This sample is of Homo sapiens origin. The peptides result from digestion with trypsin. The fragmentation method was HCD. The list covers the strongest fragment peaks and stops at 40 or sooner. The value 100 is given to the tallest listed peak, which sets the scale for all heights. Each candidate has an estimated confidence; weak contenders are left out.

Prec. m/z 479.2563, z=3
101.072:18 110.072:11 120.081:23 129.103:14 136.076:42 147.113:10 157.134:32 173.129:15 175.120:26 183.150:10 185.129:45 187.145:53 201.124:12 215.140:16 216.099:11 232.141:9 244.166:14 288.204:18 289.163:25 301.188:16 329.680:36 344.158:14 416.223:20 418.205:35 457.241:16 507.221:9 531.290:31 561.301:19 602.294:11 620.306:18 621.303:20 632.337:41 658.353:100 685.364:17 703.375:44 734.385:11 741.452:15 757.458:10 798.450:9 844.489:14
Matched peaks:
m/z 175.120: y1+
m/z 289.163: y2+
m/z 418.205: y3+
m/z 531.290: y4+
m/z 632.337: y5+
m/z 703.375: y6+
m/z 201.124: b2+
m/z 457.241: b4+
m/z 620.306: b5+
m/z 685.364: y6-H2O+
m/z 798.450: y7-H2O+
m/z 602.294: b5-H2O+
m/z 173.129: a2+
m/z 301.188: a3+
m/z 344.158: int(SQQ)
m/z 507.221: int(SQQY)
m/z 101.072: imm. Q
m/z 136.076: imm. Y
Assignment: ISQQYLATLENR - confident, 99%
Mods: none | Chemical formula: C62H102N18O21 | Calculated mass: 1434.7467 Da | Matched intensity: 44% | Cleavages seen: 9 of 11 | Neutral mass: 1434.747 Da | Residues the ladder does not order: I1-S2